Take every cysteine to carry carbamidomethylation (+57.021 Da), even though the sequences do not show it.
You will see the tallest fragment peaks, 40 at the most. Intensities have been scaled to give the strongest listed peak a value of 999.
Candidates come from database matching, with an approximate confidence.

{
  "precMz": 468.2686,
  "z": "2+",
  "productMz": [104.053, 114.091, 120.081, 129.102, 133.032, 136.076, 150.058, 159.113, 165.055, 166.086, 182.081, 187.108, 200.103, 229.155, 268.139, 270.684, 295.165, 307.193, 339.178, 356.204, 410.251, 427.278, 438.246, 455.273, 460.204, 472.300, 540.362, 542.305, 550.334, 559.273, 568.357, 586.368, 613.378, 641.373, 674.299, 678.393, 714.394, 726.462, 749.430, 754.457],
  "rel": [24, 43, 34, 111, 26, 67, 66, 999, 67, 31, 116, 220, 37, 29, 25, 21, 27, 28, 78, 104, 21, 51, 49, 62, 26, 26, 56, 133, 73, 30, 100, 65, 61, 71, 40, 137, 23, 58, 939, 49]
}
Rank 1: SVAQRVLY (secure)
Chemical formula: C42H70N12O12
Precursor error: -1.0 ppm
Share of listed intensity explained: 75%
Backbone bonds with an ion: 6 of 7
Observed mass: 934.523 Da
Stretches of unproven order: S1-V2
Fragment assignments:
* 136.076 = imm Y
* 159.113 = a2
* 182.081 = y1
* 187.108 = b2
* 200.103 = int AQ
* 295.165 = y2
* 356.204 = int AQR
* 455.273 = int VAQR
* 542.305 = b5
* 550.334 = y4
* 613.378 = a6
* 641.373 = b6
* 678.393 = y5
* 726.462 = a7
* 749.430 = y6
* 754.457 = b7

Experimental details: Sample origin: Caenorhabditis elegans. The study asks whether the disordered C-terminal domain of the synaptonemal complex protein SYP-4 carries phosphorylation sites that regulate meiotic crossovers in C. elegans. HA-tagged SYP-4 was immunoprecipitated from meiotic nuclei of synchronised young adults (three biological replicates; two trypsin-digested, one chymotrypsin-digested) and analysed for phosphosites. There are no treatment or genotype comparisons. Sample details: strain: syp-4::ha(ie29); gfp::cosa-1(meIs8); genotype: HA-tagged SYP-4, GFP-tagged COSA-1; material: meiotic nuclei from germline; time: young adult (48 hours after L1); medium: peptone-enriched nematode growth medium with E. coli OP50; treatment: bait: anti-HA antibody (SYP-4::HA); extract: anti-HA immunoprecipitation, in-gel digestion. The sample was digested using chymotrypsin.